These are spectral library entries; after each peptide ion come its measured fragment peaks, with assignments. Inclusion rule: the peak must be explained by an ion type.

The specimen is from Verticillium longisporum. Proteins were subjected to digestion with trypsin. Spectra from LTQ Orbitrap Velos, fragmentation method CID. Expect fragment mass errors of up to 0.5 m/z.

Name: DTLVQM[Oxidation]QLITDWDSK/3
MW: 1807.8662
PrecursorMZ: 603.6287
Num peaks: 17
349.21 13 y3
432.63 13 y7^2
473.26 21 b8^2
529.83 70 b9^2
580.49 44 b10^2
626.97 8 y10^2
650.11 33 y5
691.07 16 y11^2
740.41 12 y12^2
751.35 100 y6
752.35 13 y6 isotope
796.89 20 y13^2
832.15 31 b14^2 or b7
864.42 33 y7
865.25 7 y7 isotope
945.33 33 b8
946.36 14 b8 isotope
Certainty: 99%

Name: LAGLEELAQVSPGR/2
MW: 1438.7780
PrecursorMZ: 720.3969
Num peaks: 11
327.34 12 a4
329.32 37 y3
416.32 100 y4
417.42 25 y4 isotope
515.40 35 y5
628.54 9 y12^2
643.52 38 y6
711.51 21 parent-H2O^2
827.58 16 y8
1093.70 16 b11-H2O
1111.70 58 b11
Certainty: 99%

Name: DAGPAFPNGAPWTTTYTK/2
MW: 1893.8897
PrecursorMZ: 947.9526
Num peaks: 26
412.35 2 b5
512.36 1 y4
541.34 8 b6-H2O
542.27 1 b6-H2O isotope
559.27 24 b6
560.46 3 b6 isotope
613.42 1 y5
714.38 3 y6
770.47 2 b8
826.67 23 y15^2
855.16 23 y16^2
880.43 4 b10-H2O
898.38 11 b10
899.47 3 b10 isotope
997.58 25 y8
998.63 9 y8 isotope
1068.56 2 y9
1125.61 5 y10
1126.79 1 y10 isotope
1239.54 3 y11
1318.75 4 y12-H2O
1319.71 7 y12-NH3
1320.63 3 y12-NH3 isotope
1336.60 100 y12
1337.62 52 y12 isotope
1483.73 8 y13
Certainty: 99%